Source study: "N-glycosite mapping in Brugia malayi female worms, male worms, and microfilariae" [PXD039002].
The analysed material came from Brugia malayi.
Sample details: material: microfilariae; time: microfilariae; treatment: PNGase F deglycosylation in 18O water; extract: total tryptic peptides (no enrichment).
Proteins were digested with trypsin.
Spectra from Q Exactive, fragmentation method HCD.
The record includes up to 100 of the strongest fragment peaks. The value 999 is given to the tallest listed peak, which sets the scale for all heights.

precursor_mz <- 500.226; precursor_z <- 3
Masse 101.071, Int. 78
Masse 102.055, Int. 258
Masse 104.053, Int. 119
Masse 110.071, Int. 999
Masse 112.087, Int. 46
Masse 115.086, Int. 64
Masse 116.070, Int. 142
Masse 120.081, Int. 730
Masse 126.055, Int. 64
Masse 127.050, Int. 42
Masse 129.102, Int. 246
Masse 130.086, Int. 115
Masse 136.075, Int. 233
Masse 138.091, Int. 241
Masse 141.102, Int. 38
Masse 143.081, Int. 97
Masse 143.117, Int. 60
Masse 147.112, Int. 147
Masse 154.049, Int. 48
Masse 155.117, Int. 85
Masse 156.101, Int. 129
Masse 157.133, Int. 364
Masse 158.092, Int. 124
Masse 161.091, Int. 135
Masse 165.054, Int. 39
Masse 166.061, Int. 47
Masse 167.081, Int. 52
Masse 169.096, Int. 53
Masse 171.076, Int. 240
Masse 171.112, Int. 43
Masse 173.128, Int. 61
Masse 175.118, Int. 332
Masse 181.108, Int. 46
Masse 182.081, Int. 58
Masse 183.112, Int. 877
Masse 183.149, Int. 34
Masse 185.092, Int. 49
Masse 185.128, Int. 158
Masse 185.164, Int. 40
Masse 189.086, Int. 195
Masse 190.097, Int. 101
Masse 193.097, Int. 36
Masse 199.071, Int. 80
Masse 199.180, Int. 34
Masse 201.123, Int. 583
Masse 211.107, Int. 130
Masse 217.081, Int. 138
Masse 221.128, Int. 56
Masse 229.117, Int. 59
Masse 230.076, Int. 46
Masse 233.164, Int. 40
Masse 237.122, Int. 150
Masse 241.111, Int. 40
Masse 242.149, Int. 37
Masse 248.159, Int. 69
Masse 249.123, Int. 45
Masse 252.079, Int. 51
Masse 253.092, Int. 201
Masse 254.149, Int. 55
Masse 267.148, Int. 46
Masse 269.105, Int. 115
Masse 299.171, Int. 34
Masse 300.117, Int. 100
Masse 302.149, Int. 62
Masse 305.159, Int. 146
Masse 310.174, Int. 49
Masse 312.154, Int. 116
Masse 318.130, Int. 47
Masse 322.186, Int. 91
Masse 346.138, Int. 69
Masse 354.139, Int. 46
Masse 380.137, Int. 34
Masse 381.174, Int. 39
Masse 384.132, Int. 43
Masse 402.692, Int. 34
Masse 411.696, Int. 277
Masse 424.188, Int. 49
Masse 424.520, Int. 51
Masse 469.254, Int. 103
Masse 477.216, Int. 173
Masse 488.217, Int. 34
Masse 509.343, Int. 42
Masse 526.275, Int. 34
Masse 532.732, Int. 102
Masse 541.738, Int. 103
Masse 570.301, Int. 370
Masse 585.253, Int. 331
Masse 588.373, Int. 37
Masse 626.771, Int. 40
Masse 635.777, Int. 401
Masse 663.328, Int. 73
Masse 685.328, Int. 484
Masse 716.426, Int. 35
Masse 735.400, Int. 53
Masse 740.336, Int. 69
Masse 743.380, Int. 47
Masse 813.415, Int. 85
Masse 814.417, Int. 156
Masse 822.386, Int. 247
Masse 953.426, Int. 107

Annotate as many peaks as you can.
175.118 (y1), 322.186 (y2), 469.254 (y3), 570.301 (y4), 685.328 (y5), 822.386 (y6), 411.696 (y6²⁺), 953.426 (y7), 477.216 (y7²⁺), 541.738 (y8²⁺), 585.253 (y9²⁺), 635.777 (y10²⁺), 424.188 (y10³⁺), 229.117 (b2), 158.092 (y1-NH3), 305.159 (y2-NH3), 402.692 (y6-H2O²⁺), 532.732 (y8-H2O²⁺), 626.771 (y10-H2O²⁺), 211.107 (b2-H2O), 312.154 (b3-H2O), 102.055 (a1), 201.123 (a2), 161.091 (int(TS-CO)), 171.076 (int(TS-H2O)), 189.086 (int(TS)), 199.071 (int(SE-H2O)), 217.081 (int(SE)), 221.128 (int(TF-CO)), 241.111 (int(MH-CO)), 249.123 (int(TF)), 253.092 (int(HD)), 269.105 (int(MH)), 300.117 (int(TSE-H2O)), 318.130 (int(TSE)), 354.139 (int(HDT)), 384.132 (int(MHD)), 104.053 (immonium M), 110.071 (immonium H), 112.087 (immonium R-NH3), 120.081 (immonium F), 424.520 (y10³⁺ iso1)

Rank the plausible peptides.
EVTSEMHDTFFR [0.99]